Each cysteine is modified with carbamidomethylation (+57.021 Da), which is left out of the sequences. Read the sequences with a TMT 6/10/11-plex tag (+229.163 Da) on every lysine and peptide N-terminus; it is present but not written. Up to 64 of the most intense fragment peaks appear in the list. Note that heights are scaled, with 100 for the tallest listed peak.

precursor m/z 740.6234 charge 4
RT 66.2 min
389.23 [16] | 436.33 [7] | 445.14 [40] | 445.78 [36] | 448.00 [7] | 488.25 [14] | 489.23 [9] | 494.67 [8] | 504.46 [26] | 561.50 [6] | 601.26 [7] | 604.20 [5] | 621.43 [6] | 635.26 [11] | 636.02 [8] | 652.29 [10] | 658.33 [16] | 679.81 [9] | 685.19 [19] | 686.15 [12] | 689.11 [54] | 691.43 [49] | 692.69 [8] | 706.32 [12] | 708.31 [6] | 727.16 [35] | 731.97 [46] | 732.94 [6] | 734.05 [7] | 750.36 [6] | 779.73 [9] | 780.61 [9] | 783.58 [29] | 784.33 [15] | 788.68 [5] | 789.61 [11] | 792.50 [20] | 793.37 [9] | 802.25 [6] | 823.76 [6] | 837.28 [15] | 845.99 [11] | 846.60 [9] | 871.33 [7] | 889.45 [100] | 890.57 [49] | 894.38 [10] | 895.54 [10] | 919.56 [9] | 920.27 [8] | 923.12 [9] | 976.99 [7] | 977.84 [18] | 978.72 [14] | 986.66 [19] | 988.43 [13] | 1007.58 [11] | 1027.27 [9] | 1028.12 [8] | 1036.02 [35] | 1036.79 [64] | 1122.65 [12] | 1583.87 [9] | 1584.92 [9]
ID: LLSYMGLDFNSLPYQVPTSDEGGAR [0.99]
Formula: C129[13C]4H204N31[15N]O42S; Calculated monoisotopic mass: 2958.4636 Da; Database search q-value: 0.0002; Taxon: Homo sapiens; Measured neutral mass: 2958.464 Da; Order taken from the database: L1-Y4, M5-G6, N10-L12, P13-Q15, P17-T18, D20-R25
Peak identities: y9 889.45 | y13^2 689.11 | y9 iso1 890.57 | y7 691.43 | y9^2 445.14 | b16^2 1036.02 | b12-H2O^2 783.58 | b7^2 504.46 | y8 or b12^2 792.50 | b15^2 986.66 | y10 988.43 | b8 1122.65 | b4 706.32 | b7 1007.58 | y16^2 845.99 | b6 894.38 | y13-H2O^2 679.81 | y17^2 919.56 | b12 iso1 1584.92 | b16-H2O^2 1027.27 | b12 1583.87 | y10^2 494.67 | y9-H2O 871.33 | b6^2 448.00 | y18^2 976.99 | y6 604.20

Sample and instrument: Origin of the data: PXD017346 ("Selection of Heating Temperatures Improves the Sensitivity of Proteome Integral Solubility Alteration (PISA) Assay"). Species: Homo sapiens. Sample details: material: cell line lysate. Digest: trypsin. Instrument used: Orbitrap Fusion. Fragmentation used: CID. Fragments were measured at unit resolution, so match them within 0.5 m/z.